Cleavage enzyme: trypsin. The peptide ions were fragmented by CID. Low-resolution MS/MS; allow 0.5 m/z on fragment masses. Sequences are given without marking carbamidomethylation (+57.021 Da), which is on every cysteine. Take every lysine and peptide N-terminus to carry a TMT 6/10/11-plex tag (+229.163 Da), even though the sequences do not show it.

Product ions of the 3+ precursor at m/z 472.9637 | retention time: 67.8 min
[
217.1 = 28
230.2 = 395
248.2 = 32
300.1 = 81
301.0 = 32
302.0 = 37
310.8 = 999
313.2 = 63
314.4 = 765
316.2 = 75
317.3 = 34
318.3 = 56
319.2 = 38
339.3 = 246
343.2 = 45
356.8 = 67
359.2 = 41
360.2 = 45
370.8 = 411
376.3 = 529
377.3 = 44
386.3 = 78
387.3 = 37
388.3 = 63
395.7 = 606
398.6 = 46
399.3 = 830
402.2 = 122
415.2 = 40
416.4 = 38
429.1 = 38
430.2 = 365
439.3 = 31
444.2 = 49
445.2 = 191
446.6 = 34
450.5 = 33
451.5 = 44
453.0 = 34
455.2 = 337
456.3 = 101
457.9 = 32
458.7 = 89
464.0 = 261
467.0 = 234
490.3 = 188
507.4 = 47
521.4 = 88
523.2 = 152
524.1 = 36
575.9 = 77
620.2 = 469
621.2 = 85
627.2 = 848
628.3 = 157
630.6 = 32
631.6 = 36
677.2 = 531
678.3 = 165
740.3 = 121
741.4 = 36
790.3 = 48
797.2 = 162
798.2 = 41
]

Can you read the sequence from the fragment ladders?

The precursor m/z of 472.9637 at charge 3+ translates to a neutral mass of 1415.869 Da.

The y ions, taken from the C-terminus, build up from water plus a proton (19.018):
y1 376.3: +357.3 = K(+229.16)
y2 523.2: +146.9 = F
y3 620.2: +97.0 = P
y4 677.2: +57.0 = G
y5 790.3: +113.1 = L/I
Subtract the last y ion from the whole peptide (MH+): 626.6 = an unresolved gap

From the N-terminus, the b series, with one proton (1.007) as its origin:
b2 490.3: +489.3 = possibly E + M, or F + L/I, or L/I + M(+15.99), or P + Y, after taking off the terminal +229.16 (order not shown)
b3 627.2: +136.9 = H
b4 740.3: +113.1 = L/I
b5 797.2: +56.9 = G
Mass difference, last b ion to MH+ minus H2O: 601.7 = an unresolved gap

What the steps support is [489.3]HLGPFK; they leave the rest open. Any L could be I.

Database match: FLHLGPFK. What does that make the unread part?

The gap of 489.3 is [+229.1629]-FL, calculated 489.315.
The peptide's calculated mass is 1415.869 Da.

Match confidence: almost certain, 99%
Peak annotations: [(310.8, "y3++"), (314.4, "b3++"), (339.3, "y4++"), (370.8, "b4++"), (376.3, "y1+"), (395.7, "y5++"), (399.3, "b5++"), (464.0, "y6++"), (467.0, "precursor-H2O+++"), (490.3, "b2+"), (521.4, "b7++"), (523.2, "y2+"), (524.1, "y2+ M+1"), (620.2, "y3+"), (621.2, "y3+ M+1"), (627.2, "b3+"), (628.3, "b3+ M+1"), (677.2, "y4+"), (678.3, "y4+ M+1"), (740.3, "b4+"), (741.4, "b4+ M+1"), (790.3, "y5+"), (797.2, "b5+"), (798.2, "b5+ M+1")]